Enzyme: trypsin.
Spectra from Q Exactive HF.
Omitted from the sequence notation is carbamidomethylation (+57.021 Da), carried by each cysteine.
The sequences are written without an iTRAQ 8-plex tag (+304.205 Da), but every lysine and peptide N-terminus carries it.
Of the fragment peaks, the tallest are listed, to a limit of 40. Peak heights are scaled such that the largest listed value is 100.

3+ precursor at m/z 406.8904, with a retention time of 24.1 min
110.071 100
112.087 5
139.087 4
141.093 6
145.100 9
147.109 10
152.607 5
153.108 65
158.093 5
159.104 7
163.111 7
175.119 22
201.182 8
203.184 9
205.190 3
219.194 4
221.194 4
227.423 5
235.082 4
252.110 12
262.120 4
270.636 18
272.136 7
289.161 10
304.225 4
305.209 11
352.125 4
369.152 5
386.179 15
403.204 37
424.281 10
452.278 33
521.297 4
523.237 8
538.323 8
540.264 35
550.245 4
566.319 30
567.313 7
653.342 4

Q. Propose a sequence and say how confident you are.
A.
* FNIHNNR: very high

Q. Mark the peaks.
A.
mz,ion
110.071,imm(H)
403.204,y3
540.264,y4
452.278,b1
566.319,b2
175.119,y1
270.636,y4^2
386.179,y3-NH3
252.110,internal HN
289.161,y2
424.281,a1
538.323,a2
523.237,y4-NH3
272.136,y2-NH3
158.093,y1-NH3
112.087,imm(R-NH3)
262.120,y4-NH3^2
653.342,y5

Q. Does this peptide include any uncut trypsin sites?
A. No missed sites.

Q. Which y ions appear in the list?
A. y1, y2, y3, y4 and y5.

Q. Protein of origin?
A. Zinc finger RNA-binding protein (A0A8C2RVN6), residues 1232 to 1238 (shared; other genes: 6).

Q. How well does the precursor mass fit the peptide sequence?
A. By calculation the m/z is 406.8930, which means an error of -6.4 ppm.